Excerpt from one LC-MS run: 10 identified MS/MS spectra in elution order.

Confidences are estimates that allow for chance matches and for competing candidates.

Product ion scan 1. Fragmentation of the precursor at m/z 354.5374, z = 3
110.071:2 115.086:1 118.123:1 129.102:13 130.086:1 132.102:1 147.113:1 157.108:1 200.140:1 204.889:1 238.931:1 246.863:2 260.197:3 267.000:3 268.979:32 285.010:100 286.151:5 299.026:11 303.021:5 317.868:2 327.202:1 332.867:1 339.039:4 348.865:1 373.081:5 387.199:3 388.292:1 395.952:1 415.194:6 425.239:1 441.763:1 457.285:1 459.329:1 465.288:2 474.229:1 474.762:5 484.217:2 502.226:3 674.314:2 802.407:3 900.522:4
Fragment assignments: y1+ = 132.102 | y2+ = 260.197 | y3+ = 388.292 | y4+ = 459.329 | b2+ = 286.151 | b3+ = 415.194 | b4+ = 502.226 | b6+ = 674.314 | b7+ = 802.407 | b4-H2O+ = 484.217 | a3+ = 387.199 | a4+ = 474.229 | precursor-NH3+++ = 348.865
Match: REESTAKKL
Est. probability: 90%

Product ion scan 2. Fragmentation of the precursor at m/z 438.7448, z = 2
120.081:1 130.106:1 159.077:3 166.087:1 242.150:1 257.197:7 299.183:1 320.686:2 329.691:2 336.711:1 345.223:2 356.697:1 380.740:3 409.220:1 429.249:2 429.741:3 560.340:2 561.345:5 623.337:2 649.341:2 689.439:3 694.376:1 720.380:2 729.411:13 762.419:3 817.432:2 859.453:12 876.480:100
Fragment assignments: y1+ = 166.087 | y6+ = 649.341 | y7+ = 720.380 | b3+ = 299.183 | b6++ = 320.686 | b6-NH3+ = 623.337 | b7-NH3+ = 694.376 | precursor-H2O++ = 429.741 | precursor+ = 876.480 | imm(F) = 120.081
Match: RAAQGRAF
Est. probability: 90%

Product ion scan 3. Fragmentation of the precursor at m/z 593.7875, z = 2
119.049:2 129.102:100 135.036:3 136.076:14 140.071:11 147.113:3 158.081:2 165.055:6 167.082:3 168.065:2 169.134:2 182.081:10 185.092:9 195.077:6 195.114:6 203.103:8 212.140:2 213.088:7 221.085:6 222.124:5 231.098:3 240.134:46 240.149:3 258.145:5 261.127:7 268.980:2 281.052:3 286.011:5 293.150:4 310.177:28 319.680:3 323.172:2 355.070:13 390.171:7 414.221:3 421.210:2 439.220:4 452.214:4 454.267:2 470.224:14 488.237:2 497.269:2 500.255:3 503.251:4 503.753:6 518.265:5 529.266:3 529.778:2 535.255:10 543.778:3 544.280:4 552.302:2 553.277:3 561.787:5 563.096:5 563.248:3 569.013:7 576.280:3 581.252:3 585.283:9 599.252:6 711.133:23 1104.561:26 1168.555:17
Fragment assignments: y1+ = 182.081 | y2+ = 310.177 | y3+ = 439.220 | y4+ = 552.302 | y6++ = 414.221 | y8++ = 529.266 | b2+ = 231.098 | b4+ = 488.237 | b8++ = 503.251 | y2-NH3+ = 293.150 | y3-H2O+ = 421.210 | y8-CH4SO++ = 497.269 | b2-H2O+ = 213.088 | b4-H2O+ = 470.224 | a2+ = 203.103 | precursor-CH4SO++ = 561.787 | int. M(+15.99)IE = 390.171 | int. EKM(+15.99)I = 518.265 | imm(Y) = 136.076
Match: ETEKM(+15.99)IEKY
Est. probability: 90%

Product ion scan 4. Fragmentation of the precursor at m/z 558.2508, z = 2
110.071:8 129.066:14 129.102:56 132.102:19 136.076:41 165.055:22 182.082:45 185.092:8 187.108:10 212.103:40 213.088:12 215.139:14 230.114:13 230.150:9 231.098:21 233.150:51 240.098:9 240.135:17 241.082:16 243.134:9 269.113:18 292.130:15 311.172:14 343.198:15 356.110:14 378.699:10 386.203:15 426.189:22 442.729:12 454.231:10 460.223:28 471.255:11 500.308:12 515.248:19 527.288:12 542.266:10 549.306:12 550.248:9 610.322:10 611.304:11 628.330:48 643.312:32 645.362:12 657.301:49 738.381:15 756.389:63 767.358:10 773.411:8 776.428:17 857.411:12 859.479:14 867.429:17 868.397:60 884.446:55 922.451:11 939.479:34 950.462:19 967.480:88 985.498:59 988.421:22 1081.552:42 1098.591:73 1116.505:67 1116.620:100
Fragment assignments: y1+ = 182.082 | y4+ = 542.266 | y5+ = 643.312 | y7+ = 857.411 | b2-H2O+ = 241.082 | b3-H2O+ = 356.110 | a2+ = 231.098 | imm(Y) = 136.076
Match: EEDVTKTMY
Est. probability: 90%
Likely co-fragmented peptide: KEQELQQTL, 2+, precursor 558.80. Ions: y1+ = 132.102 | y2+ = 233.150 | b3+ = 386.203 | b4+ = 515.248 | b5+ = 628.330 | b6+ = 756.389 | b7+ = 884.446 | b8+ = 985.498

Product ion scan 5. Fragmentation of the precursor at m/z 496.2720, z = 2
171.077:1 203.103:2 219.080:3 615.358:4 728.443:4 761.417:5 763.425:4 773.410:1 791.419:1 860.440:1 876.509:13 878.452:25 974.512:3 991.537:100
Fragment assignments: y7+ = 876.509 | b6+ = 773.410 | b7+ = 860.440 | y5-NH3+ = 615.358 | y6-NH3+ = 728.443 | a2+ = 219.080 | precursor+ = 991.537
Match: DMITRRSL
Est. probability: 90%

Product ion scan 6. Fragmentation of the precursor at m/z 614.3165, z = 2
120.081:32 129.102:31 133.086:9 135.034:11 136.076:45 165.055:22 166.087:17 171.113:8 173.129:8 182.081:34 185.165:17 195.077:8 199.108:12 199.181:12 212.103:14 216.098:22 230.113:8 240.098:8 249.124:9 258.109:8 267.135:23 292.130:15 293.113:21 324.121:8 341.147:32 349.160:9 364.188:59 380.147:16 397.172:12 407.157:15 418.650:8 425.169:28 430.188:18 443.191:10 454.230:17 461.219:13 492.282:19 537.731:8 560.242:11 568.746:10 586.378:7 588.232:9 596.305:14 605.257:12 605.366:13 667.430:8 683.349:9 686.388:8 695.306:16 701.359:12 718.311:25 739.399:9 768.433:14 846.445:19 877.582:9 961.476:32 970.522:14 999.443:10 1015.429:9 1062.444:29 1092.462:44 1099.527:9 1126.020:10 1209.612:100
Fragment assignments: y1+ = 166.087 | y2+ = 267.135 | y3+ = 364.188 | y4+ = 492.282 | y5+ = 605.366 | y6+ = 768.433 | y8+ = 970.522 | b2+ = 258.109 | y2-H2O+ = 249.124 | b2-H2O+ = 240.098 | b3-H2O+ = 341.147 | b5-H2O+ = 605.257 | b7-H2O+ = 846.445 | a2+ = 230.113 | imm(F) = 120.081 | imm(Y) = 136.076
Match: QETTYLKPTF
Est. probability: 99%

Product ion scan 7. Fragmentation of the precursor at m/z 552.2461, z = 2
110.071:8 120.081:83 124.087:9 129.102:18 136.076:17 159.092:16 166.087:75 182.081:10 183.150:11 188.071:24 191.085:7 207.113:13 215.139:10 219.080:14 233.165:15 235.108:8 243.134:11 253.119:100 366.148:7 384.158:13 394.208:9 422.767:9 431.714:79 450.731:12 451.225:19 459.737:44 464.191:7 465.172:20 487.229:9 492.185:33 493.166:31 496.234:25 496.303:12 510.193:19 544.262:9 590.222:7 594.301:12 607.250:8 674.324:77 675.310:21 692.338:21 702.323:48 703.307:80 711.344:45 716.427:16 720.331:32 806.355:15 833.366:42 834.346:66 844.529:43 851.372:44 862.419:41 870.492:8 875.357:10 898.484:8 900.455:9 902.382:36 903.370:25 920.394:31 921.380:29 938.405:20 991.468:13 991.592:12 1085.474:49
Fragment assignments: y1+ = 166.087 | y2+ = 253.119 | y3+ = 384.158 | y5+ = 594.301 | b4+ = 510.193 | b5+ = 607.250 | b6+ = 720.331 | b7+ = 851.372 | b8+ = 938.405 | y2-H2O+ = 235.108 | y3-H2O+ = 366.148 | b4-H2O+ = 492.185 | b4-NH3+ = 493.166 | b5-NH3+ = 590.222 | b6-H2O+ = 702.323 | b6-NH3+ = 703.307 | b7-H2O+ = 833.366 | b7-NH3+ = 834.346 | b8-H2O+ = 920.394 | b8-NH3+ = 921.380 | a6+ = 692.338 | int. MS-CO = 191.085 | int. MS = 219.080 | imm(H) = 110.071 | imm(F) = 120.081
Match: QEDHPIMSF
Est. probability: 99%

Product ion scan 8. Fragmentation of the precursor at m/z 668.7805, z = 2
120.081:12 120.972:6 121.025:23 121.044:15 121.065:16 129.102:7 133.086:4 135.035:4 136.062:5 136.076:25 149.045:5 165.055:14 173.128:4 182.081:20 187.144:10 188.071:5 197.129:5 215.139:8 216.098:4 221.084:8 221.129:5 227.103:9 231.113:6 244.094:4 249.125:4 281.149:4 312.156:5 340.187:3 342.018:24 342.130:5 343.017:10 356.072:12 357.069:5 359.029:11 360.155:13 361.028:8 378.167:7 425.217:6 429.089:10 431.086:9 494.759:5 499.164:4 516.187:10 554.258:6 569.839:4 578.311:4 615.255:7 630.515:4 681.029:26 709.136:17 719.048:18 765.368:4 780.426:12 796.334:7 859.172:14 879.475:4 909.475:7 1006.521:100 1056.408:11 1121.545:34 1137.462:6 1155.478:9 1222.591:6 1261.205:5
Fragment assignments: y1+ = 182.081 | y2+ = 281.149 | y8+ = 796.334 | b2+ = 249.125 | b3+ = 378.167 | b10+ = 1056.408 | b11+ = 1155.478 | b2-H2O+ = 231.113 | b3-H2O+ = 360.155 | b11-H2O+ = 1137.462 | a2+ = 221.129 | imm(F) = 120.081 | imm(Y) = 136.076
Match: FTEYPCGSGNVY
Est. probability: 90%
Likely co-fragmented peptide: ITDPEILESRY, 2+, precursor 668.34. Ions: b2+ = 215.139 | y3+ = 425.217 | y4+ = 554.258 | y6+ = 780.426 | y7+ = 909.475 | y8+ = 1006.521 | y9+ = 1121.545 | y10+ = 1222.591

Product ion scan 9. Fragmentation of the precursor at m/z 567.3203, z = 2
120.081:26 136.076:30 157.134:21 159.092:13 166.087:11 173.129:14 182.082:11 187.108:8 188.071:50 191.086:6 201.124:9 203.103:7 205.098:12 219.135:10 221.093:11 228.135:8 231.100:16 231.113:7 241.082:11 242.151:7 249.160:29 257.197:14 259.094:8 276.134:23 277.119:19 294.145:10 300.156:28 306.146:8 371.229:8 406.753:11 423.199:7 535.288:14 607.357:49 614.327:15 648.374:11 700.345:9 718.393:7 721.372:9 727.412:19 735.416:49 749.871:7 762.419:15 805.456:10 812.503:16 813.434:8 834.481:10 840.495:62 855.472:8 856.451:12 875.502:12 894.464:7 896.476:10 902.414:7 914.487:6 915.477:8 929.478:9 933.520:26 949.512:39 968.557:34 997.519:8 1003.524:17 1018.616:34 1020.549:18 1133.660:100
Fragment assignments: y1+ = 166.087 | y2+ = 294.145 | y6+ = 805.456 | y7+ = 933.520 | y8+ = 1020.549 | b2+ = 201.124 | b5+ = 614.327 | b6+ = 727.412 | b7+ = 840.495 | b8+ = 968.557 | y2-H2O+ = 276.134 | y2-NH3+ = 277.119 | y8-NH3+ = 1003.524 | a2+ = 173.129 | a7+ = 812.503 | imm(F) = 120.081
Match: LSQERIIQF
Est. probability: 99%

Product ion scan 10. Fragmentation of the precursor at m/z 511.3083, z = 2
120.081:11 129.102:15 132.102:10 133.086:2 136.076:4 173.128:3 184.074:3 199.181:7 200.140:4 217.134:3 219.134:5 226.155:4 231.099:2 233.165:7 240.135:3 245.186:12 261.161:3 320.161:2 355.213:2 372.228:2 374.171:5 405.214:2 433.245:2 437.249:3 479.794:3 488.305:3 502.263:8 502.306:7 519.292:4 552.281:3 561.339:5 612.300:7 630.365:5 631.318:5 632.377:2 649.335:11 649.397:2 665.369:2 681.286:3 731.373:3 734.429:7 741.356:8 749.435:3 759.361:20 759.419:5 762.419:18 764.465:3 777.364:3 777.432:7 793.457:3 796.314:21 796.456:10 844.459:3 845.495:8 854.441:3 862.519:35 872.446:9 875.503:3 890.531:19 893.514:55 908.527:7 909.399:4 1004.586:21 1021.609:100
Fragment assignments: y1+ = 132.102 | y2+ = 245.186 | y5+ = 649.397 | y6+ = 796.456 | y7+ = 893.514 | b2+ = 226.155 | b4+ = 502.263 | b5+ = 630.365 | b6+ = 777.432 | b7+ = 890.531 | y5-NH3+ = 632.377 | y7-H2O+ = 875.503 | b3-H2O+ = 355.213 | b6-H2O+ = 759.419 | b7-NH3++ = 437.249 | a6+ = 749.435 | a7+ = 862.519 | precursor-H2O++ = 502.306 | precursor+ = 1021.609 | int. PFE = 374.171 | int. FEK = 405.214 | int. FEKF = 552.281 | int. PFEKF = 649.335 | int. PFEKFL = 762.419 | imm(F) = 120.081
Match: KPFEKFLL
Est. probability: 99%

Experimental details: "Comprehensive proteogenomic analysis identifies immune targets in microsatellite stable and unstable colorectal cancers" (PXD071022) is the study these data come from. In terms of species, the sample is from Homo sapiens. The sample: material: primary tumor tissue (colon); clinical group: colorectal signet ring cell carcinoma; extract: HLA class I peptides (W6/32 immunoprecipitation). Measurement was carried out with no protease digestion. MS instrument: Orbitrap Ascend.